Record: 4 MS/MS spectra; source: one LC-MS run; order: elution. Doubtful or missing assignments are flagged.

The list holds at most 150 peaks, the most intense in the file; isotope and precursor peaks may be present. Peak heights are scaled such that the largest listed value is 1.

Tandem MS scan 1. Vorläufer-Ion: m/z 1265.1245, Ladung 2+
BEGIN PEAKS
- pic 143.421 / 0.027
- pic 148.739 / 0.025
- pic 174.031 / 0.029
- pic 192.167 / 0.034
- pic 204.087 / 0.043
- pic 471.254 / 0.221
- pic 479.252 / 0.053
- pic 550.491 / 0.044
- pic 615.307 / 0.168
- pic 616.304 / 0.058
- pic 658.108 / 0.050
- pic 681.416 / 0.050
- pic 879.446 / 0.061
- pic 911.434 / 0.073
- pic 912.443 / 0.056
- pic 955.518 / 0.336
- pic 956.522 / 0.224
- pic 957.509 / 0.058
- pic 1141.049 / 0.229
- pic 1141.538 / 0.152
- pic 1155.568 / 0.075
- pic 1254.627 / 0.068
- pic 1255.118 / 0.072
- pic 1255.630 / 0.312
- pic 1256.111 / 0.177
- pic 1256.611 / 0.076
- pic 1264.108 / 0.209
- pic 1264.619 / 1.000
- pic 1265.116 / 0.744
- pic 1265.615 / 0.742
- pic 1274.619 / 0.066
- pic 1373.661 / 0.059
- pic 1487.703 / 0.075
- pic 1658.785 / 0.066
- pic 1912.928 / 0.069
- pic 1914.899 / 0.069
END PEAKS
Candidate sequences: {"KLGGDGSPTQVDVSQFGSFKEDTK at M+2": "90%"}
Modifications: none | Share of listed intensity explained: 65%
Peak labels: b5 = 471.254, b7 = 615.307, y8 = 911.434, y8 iso1 = 912.443, b12 = 1155.568, b13 = 1254.627, b13 iso1 = 1255.630, precursor++ = 1264.108, precursor++ iso1 = 1264.619, precursor++ iso2 = 1265.116, precursor++ iso3 = 1265.615, y13 = 1487.703, y17 = 1912.928

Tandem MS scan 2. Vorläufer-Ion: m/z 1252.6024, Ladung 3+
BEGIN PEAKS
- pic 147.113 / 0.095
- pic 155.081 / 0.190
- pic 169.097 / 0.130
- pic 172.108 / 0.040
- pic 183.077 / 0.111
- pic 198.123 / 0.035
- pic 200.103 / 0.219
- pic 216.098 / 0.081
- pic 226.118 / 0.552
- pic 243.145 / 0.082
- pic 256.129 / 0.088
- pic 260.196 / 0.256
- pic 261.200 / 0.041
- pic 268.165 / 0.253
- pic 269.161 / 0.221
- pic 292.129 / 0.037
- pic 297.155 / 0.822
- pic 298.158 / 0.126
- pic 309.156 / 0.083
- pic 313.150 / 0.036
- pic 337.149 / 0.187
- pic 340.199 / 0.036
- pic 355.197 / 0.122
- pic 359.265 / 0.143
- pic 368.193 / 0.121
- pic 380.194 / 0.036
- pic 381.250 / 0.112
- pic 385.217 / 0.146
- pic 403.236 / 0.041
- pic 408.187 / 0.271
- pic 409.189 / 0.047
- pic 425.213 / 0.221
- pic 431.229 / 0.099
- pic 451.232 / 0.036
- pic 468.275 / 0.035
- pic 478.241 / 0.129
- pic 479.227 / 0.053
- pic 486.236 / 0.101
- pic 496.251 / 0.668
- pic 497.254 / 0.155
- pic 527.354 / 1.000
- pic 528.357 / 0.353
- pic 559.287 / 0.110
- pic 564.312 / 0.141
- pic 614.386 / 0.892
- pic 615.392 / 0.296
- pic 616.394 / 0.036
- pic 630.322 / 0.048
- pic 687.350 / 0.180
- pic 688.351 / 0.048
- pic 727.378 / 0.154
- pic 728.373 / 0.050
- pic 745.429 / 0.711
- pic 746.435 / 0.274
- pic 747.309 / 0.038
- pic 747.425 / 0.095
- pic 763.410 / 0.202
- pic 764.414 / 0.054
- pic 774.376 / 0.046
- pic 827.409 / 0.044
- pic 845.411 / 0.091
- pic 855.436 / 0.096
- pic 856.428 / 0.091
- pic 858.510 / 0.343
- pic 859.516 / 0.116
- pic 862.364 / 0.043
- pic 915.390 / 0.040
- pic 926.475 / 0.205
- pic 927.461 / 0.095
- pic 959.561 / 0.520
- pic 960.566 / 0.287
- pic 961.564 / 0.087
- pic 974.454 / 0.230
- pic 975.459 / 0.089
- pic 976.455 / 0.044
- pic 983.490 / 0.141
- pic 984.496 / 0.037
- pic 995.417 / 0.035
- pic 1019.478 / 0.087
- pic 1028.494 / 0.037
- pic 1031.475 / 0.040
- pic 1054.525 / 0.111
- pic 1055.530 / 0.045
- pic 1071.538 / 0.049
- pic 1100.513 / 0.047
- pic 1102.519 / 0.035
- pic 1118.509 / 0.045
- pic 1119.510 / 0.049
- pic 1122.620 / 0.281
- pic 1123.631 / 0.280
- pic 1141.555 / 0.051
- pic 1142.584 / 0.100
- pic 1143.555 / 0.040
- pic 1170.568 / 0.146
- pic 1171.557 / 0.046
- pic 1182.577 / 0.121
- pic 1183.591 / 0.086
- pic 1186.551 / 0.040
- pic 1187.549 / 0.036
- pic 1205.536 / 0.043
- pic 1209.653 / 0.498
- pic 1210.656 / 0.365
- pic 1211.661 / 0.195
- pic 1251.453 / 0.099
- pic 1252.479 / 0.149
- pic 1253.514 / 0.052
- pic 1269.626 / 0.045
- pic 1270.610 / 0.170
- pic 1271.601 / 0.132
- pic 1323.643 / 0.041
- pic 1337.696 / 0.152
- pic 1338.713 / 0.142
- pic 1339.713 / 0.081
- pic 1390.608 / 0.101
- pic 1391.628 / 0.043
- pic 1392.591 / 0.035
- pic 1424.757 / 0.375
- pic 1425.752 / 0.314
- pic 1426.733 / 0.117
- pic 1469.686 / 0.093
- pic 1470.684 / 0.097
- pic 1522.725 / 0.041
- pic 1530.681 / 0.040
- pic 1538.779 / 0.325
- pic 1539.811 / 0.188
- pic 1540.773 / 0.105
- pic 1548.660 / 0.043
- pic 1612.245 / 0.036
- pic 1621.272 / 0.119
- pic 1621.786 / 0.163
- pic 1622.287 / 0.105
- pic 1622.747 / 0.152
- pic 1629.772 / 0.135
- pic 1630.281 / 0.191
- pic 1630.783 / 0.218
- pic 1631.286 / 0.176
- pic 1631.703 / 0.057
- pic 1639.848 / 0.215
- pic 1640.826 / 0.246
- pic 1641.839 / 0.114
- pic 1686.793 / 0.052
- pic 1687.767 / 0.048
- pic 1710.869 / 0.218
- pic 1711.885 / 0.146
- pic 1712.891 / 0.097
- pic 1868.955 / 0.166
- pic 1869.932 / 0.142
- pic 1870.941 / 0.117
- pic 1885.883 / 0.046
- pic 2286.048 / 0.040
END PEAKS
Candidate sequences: {"AQPGAAPGLYQQSAEGSSGQGTATNSQSYTIMSPAVLK at M+2": "55%", "AQPGAAPGLYQQSAEGSSGQ[Deamidated]GTATNSQSYTIMSPAVLK at M+1": "30%", "AQPGAAPGLYQQ[Deamidated]SAEGSSGQGTATNSQSYTIMSPAVLK at M+1": "5%", "AQPGAAPGLYQQSAEGSSGQGTATN[Deamidated]SQSYTIMSPAVLK at M+1": "5%"}
Either deamidation, or the instrument picked a heavier isotope.
Peak labels (top candidate): y1 = 147.113, PG internal = 155.081, AP internal = 169.097, a2 = 172.108, b2-NH3 = 183.077, QP-CO internal = 198.123, b2 = 200.103, QS internal = 216.098, QP internal = 226.118, SPA internal = 256.129, y2 = 260.196, y2 iso1 = 261.200, PGL internal = 268.165, a3 = 269.161, YQ internal = 292.129, b3 = 297.155, b3 iso1 = 298.158, b4-NH3 = 337.149, SPAV internal = 355.197, y3 = 359.265, PAVL internal = 381.250, b5-NH3 = 408.187, b5-NH3 iso1 = 409.189, b5 = 425.213, PGLY internal = 431.229, PGAAPG internal = 451.232, b6-H2O = 478.241, b6-NH3 = 479.227, b6 = 496.251, b6 iso1 = 497.254, y5 = 527.354, y5 iso1 = 528.357, PGLYQ internal = 559.287, y6 = 614.386, y6 iso1 = 615.392, y6 iso2 = 616.394, PGLYQQ internal = 687.350, PGLYQQ internal iso1 = 688.351, y7 = 745.429, y7 iso1 = 746.435, b9 = 763.410, b9 iso1 = 764.414, y8 = 858.510, y8 iso1 = 859.516, b10 = 926.475, y9 = 959.561, y9 iso1 = 960.566, y9 iso2 = 961.564, b11 = 1054.525, b11 iso1 = 1055.530, y10 = 1122.620, y10 iso1 = 1123.631, b12 = 1182.577, b12 iso1 = 1183.591, y11 = 1209.653, y11 iso1 = 1210.656, y11 iso2 = 1211.661, b13 = 1269.626, b14-NH3 = 1323.643, y12 = 1337.696, y13 = 1424.757, y13 iso1 = 1425.752, b15 = 1469.686, b15 iso1 = 1470.684, y14 = 1538.779, y32-NH3++ = 1621.272, y32-NH3++ iso1 = 1621.786, y32-NH3++ iso2 = 1622.287, y32++ = 1629.772, y32++ iso1 = 1630.281, y32++ iso2 = 1630.783, y32++ iso3 = 1631.286, y15 = 1639.848, y16 = 1710.869, y16 iso1 = 1711.885, y16 iso2 = 1712.891, y18 = 1868.955, b20 = 1885.883

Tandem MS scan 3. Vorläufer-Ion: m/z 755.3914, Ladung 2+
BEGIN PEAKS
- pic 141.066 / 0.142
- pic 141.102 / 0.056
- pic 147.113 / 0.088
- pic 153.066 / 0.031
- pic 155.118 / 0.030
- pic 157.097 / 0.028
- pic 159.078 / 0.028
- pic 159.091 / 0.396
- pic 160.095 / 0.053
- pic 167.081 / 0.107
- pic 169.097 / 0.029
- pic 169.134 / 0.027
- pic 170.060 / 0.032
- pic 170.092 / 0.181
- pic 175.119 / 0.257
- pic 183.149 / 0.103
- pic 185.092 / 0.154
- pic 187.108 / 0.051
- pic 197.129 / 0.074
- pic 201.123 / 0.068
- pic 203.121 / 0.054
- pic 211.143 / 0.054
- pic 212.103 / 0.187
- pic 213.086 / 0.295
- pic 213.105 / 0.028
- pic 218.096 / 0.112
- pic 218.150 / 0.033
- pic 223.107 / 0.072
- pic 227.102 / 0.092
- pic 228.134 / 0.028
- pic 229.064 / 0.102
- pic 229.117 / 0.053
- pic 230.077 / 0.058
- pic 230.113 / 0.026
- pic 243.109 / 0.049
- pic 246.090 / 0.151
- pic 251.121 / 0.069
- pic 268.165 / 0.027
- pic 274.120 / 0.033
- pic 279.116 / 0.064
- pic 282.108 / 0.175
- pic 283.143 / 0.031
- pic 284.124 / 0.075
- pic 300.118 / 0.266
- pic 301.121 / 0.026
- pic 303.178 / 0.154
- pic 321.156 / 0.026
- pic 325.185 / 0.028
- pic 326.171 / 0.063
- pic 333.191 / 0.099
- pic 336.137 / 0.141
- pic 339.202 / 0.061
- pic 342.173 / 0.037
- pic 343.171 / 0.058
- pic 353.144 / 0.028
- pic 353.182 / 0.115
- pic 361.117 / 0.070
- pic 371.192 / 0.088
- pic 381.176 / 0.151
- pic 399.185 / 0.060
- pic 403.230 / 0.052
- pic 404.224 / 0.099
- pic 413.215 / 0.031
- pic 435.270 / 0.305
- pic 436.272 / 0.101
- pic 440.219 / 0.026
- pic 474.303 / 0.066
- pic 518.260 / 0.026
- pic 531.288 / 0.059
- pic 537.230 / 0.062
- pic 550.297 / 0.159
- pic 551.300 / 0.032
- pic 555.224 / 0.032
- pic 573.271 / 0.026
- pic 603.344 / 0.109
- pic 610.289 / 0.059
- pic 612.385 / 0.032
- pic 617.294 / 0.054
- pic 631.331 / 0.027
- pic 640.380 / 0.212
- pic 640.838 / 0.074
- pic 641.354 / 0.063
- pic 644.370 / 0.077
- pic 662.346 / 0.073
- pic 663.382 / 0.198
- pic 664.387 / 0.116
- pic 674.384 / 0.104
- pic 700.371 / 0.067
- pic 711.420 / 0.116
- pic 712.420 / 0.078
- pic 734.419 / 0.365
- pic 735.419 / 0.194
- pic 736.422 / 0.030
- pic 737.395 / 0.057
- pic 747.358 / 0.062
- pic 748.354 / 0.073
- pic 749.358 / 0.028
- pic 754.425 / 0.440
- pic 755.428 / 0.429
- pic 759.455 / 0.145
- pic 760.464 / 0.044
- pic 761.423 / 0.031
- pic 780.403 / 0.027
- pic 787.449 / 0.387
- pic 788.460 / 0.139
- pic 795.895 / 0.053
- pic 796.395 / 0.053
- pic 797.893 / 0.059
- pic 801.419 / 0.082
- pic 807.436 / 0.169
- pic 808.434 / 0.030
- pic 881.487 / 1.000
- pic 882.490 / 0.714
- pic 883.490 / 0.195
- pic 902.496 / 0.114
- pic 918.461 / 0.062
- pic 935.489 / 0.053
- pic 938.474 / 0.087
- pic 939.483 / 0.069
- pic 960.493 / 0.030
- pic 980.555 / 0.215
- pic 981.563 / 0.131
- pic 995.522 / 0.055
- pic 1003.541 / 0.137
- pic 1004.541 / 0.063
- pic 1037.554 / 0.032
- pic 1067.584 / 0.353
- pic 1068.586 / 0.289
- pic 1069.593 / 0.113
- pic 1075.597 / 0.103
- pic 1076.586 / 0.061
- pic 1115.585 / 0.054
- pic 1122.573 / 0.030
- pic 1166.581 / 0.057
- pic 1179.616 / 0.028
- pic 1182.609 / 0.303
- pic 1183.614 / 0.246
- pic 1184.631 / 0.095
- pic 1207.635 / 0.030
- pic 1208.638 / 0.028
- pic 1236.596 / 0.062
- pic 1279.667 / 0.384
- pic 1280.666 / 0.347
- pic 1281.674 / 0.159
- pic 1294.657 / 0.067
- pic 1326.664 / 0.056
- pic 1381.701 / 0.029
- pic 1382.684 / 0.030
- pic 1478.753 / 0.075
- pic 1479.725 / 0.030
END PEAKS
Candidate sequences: {"GTAPDSVFALDFLR at M+1": "99%"}
Modifications: none | Share of listed intensity explained: 44%
Peak labels: b2-H2O = 141.066, b2 = 159.078, y1 = 175.119, b3-H2O = 212.103, b3-H2O iso1 = 213.105, b3 = 230.113, PDS-H2O internal = 282.108, APD internal = 284.124, PDS internal = 300.118, PDS internal iso1 = 301.121, PDSV internal = 399.185, y3 = 435.270, y3 iso1 = 436.272, y4 = 550.297, y4 iso1 = 551.300, PDSVFA internal = 617.294, y11-H2O++ = 631.331, y5 = 663.382, y5 iso1 = 664.387, y6 = 734.419, y6 iso1 = 735.419, y6 iso2 = 736.422, y7 = 881.487, y7 iso1 = 882.490, y7 iso2 = 883.490, y8 = 980.555, y8 iso1 = 981.563, y9 = 1067.584, y9 iso1 = 1068.586, y9 iso2 = 1069.593, y10 = 1182.609, y10 iso1 = 1183.614, y11 = 1279.667, y11 iso1 = 1280.666, y11 iso2 = 1281.674

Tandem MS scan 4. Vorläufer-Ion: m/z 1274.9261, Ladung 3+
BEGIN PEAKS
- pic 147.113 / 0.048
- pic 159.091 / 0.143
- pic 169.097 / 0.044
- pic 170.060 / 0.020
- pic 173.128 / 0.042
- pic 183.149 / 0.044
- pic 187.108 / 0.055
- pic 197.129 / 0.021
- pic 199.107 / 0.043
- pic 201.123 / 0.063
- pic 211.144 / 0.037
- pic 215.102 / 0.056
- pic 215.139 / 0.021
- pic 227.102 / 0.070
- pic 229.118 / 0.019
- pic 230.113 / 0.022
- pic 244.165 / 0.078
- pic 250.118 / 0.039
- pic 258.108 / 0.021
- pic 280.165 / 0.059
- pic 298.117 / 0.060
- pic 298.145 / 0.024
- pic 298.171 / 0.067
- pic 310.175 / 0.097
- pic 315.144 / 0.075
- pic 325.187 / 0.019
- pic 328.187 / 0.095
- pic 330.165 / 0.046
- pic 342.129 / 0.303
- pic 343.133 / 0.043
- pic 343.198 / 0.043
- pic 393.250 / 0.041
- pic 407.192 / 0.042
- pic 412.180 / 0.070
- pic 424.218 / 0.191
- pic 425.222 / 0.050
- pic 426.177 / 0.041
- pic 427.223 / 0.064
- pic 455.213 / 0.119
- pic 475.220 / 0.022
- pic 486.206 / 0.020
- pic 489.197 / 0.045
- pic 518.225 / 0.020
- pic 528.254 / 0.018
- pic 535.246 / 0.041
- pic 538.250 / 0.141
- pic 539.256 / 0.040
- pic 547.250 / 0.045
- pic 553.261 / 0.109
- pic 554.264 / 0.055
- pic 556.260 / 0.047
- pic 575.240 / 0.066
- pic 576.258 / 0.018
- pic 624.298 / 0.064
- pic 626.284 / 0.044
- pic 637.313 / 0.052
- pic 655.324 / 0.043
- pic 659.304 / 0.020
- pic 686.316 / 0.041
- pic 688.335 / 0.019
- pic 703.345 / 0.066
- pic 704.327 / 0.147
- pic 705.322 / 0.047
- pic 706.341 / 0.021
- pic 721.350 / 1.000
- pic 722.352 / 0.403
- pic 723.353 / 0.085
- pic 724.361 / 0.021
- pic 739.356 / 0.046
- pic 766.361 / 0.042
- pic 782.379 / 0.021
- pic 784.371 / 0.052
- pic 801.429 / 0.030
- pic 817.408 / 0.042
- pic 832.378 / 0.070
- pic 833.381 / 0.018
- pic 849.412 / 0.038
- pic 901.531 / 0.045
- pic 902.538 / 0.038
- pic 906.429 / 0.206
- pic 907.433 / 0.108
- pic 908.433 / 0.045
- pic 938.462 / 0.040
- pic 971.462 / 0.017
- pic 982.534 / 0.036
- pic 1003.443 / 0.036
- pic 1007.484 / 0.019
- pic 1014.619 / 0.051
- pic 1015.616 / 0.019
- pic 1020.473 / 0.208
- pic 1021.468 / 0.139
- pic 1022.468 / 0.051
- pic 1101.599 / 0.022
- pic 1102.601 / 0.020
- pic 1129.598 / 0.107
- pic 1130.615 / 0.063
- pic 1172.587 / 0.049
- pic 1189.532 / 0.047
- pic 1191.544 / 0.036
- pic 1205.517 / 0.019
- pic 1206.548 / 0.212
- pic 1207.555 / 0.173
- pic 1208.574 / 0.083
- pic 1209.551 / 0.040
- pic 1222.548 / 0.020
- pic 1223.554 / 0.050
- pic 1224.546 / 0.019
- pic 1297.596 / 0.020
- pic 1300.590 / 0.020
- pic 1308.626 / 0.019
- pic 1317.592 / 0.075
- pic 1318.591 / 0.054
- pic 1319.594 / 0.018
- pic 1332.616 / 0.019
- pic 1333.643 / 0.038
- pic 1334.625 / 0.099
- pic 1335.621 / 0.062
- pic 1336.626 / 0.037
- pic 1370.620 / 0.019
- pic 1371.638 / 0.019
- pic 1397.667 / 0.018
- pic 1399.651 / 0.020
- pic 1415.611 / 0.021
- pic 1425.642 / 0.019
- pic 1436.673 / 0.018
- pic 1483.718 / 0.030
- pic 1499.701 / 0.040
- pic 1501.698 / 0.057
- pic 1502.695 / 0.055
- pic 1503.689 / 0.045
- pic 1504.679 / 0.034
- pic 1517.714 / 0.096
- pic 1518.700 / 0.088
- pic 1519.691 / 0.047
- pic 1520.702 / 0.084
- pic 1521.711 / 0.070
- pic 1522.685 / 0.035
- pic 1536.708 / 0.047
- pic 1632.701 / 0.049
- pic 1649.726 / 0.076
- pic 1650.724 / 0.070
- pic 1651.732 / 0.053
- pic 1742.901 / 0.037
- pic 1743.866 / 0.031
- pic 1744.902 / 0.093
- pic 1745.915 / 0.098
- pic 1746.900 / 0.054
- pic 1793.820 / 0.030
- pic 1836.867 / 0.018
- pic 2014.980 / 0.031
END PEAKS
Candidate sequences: {"DKVSLTCM[Oxidation]ITDFFPEDITVEWQWNGQPAENYK at M+2": "98%"}
Modifications: oxidation on M8 | Share of listed intensity explained: 64%
Peak labels: y1 = 147.113, immonium W = 159.091, PA internal = 169.097, SL-CO internal = 173.128, VS internal = 187.108, LT-H2O internal = 197.129, SL internal = 201.123, LT internal = 215.139, b2-NH3 = 227.102, DI internal = 229.118, y2 = 310.175, WQ internal = 315.144, b3-H2O = 325.187, ITD internal = 330.165, PED internal = 342.129, PED internal iso1 = 343.133, b3 = 343.198, y3-NH3 = 407.192, PAEN internal = 412.180, y3 = 424.218, y3 iso1 = 425.222, PEDI internal = 455.213, QWNG internal = 486.206, FPED internal = 489.197, y4-H2O = 535.246, y4 = 553.261, y4 iso1 = 554.264, PEDIT internal = 556.260, y5 = 624.298, PEDITV internal = 655.324, y6-H2O = 703.345, y6-NH3 = 704.327, y6 = 721.350, y6 iso1 = 722.352, y6 iso2 = 723.353, y6 iso3 = 724.361, y7-NH3 = 832.378, y7-NH3 iso1 = 833.381, y7 = 849.412, y8 = 906.429, y8 iso1 = 907.433, y8 iso2 = 908.433, y9-NH3 = 1003.443, b9 = 1007.484, y9 = 1020.473, y9 iso1 = 1021.468, y9 iso2 = 1022.468, y10-NH3 = 1189.532, y10 = 1206.548, y10 iso1 = 1207.555, b11 = 1223.554, y11-NH3 = 1317.592, y11-NH3 iso1 = 1318.591, y11-NH3 iso2 = 1319.594, y11 = 1334.625, y11 iso1 = 1335.621, y11 iso2 = 1336.626, b12 = 1370.620, b13-H2O = 1499.701, b13 = 1517.714, y12 = 1520.702, y12 iso1 = 1521.711, y13-NH3 = 1632.701, y13 = 1649.726, y13 iso1 = 1650.724, y13 iso2 = 1651.732

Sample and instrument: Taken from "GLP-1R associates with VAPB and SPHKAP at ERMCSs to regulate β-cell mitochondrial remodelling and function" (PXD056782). The specimen is from Rattus norvegicus. The study asks how the activated GLP-1 receptor in pancreatic beta cells links to mitochondrial remodelling. Anti-FLAG co-immunoprecipitates from rat INS-1 832/3 cells stably expressing SNAP/FLAG-tagged human GLP-1R were analysed by label-free LC-MS/MS to define receptor interactors under vehicle versus brief agonist stimulation. Experimental condition: material: beta cell line (insulinoma cells); extract: anti-FLAG co-immunoprecipitate, on-bead tryptic digest. The enzyme used for digestion was trypsin. The instrument was Q Exactive, and the fragmentation method was HCD.